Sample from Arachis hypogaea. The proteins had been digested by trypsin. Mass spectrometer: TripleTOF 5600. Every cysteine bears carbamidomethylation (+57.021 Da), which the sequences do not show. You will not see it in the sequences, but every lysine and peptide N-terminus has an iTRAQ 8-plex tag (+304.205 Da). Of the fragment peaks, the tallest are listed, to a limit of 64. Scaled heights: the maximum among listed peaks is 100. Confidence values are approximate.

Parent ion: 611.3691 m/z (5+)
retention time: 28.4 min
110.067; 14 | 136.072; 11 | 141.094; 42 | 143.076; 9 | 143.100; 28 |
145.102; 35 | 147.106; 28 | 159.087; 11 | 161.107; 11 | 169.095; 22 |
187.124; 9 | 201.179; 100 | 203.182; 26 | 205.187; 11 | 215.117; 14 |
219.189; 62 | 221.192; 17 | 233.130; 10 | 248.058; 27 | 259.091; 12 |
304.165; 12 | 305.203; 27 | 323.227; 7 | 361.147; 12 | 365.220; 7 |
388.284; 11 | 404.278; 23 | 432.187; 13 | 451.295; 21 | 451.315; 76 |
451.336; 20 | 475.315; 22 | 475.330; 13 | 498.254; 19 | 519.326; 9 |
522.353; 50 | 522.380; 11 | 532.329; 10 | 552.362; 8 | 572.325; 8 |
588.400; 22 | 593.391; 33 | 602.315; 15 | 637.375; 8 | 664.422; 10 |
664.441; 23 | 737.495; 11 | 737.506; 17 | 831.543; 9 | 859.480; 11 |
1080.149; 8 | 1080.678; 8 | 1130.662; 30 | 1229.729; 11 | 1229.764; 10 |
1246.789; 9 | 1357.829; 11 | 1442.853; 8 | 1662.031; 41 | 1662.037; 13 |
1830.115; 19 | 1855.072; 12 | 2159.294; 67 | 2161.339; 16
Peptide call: KYTEVKPALTN(deam)MVAAAK (85%); else KYTEVKPALTNMVAAAK via the M+1 peak (10%)
Modifications: deamidation on N11
Molecular formula: C110[13C]28H234N32[15N]4O37S
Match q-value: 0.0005
Neutral mass: 3051.809 Da
Peak identities (top candidate): 451.32 is y(1), 498.25 is int. PALTN(deam), 522.35 is y(2), 593.39 is y(3), 664.42 is y(4), 737.51 is b(1), 1080.15 is b(11)(2+), 1130.66 is b(4), 1229.73 is b(5), 1662.04 is b(6), 1830.12 is b(8), 2159.29 is b(11)